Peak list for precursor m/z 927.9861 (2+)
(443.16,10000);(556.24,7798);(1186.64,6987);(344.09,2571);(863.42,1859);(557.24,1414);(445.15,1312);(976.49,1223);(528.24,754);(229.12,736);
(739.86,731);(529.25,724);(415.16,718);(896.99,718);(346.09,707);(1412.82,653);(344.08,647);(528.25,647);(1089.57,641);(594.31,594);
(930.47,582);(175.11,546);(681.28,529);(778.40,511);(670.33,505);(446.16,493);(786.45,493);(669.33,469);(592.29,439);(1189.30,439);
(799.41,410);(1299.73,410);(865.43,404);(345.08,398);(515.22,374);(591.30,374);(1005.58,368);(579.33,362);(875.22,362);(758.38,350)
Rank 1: C[Pyro-carbamidomethyl]AEVIIPLLSSVNVSDR (0.40)
Neutral mass: 1853.958 Da
Annotated peaks: {"internal EV": 229.12, "b3": 344.09, "b4": 443.16, "a5": 528.25, "b5": 556.24, "b6": 669.33, "y7-H2O": 758.38, "y8": 863.42, "y9": 976.49, "y11": 1186.64, "y12": 1299.73, "y13": 1412.82}

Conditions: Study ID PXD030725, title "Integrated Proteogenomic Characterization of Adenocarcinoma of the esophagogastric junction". Species sampled: Homo sapiens. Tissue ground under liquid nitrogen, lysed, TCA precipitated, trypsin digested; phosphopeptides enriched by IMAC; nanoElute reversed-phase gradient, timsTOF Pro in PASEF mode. Sample conditions: material: esophagogastric junction tissue. The proteins had been digested by trypsin.